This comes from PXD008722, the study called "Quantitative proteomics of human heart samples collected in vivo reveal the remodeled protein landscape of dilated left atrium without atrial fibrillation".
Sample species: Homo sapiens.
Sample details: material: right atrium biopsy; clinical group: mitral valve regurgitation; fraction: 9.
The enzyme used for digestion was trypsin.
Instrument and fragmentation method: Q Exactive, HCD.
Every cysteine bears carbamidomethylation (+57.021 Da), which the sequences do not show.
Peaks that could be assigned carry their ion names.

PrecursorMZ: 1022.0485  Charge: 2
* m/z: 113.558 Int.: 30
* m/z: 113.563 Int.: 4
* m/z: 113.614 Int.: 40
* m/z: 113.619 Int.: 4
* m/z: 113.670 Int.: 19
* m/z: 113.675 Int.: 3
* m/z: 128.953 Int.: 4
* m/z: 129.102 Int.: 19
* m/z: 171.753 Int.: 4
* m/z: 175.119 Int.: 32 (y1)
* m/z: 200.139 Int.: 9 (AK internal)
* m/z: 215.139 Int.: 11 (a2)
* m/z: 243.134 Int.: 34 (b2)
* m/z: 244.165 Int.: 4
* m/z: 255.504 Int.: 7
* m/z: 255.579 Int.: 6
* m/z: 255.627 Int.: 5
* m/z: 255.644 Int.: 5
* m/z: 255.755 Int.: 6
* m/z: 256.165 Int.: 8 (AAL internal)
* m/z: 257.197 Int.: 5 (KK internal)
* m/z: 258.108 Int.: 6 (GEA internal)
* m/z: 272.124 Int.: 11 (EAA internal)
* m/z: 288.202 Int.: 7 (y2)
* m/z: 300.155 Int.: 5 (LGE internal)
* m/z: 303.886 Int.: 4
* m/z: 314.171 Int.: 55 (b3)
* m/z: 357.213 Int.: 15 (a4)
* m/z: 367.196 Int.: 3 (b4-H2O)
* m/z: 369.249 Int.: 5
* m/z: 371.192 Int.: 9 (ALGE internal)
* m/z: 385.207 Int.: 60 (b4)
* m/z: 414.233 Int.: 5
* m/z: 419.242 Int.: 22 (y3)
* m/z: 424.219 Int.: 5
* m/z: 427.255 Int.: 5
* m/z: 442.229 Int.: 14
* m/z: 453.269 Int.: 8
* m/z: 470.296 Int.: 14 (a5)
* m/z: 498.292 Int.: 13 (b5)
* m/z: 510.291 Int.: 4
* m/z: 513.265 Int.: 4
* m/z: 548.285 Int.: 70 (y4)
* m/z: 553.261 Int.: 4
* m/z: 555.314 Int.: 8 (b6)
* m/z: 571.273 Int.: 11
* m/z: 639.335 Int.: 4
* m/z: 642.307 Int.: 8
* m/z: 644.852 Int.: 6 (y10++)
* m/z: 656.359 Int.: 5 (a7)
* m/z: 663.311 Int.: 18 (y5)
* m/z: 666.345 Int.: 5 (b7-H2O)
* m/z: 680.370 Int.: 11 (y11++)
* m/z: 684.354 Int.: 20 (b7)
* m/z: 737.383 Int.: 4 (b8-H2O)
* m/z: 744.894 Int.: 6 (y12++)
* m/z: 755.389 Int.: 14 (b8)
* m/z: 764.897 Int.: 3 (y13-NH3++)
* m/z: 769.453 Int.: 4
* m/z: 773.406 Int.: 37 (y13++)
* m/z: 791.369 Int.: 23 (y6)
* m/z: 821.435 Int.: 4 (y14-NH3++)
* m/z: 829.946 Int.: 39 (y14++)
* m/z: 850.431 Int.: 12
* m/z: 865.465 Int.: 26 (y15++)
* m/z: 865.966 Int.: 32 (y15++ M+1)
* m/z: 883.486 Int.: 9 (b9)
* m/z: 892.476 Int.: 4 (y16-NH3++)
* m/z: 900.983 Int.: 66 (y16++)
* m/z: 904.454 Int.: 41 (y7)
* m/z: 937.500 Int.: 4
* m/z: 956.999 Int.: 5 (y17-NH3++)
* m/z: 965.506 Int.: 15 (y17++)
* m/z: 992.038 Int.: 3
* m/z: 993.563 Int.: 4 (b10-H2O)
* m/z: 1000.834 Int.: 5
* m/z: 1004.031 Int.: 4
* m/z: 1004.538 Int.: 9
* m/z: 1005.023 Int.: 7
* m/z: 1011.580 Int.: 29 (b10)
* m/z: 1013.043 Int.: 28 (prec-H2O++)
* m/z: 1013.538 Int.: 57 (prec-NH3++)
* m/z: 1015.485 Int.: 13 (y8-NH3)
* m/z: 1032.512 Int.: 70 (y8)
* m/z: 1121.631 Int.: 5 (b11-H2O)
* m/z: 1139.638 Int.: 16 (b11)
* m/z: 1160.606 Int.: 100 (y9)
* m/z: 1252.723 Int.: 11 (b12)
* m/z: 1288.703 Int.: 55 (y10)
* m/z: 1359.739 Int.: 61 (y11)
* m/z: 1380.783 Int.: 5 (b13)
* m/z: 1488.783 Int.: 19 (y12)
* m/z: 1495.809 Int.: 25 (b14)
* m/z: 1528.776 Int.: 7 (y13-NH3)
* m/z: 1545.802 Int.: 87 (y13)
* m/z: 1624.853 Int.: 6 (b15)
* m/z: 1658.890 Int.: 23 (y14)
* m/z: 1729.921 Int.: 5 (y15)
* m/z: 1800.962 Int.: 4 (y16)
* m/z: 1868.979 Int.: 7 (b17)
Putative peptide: LEAALGEAKKQLQDEMLR (prob. 99%)
Modified residues: none | Monoisotopic mass: 2042.0830 Da | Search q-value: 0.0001 | Source protein: Prelamin-A/C (LMNA, P02545) | Species: Homo sapiens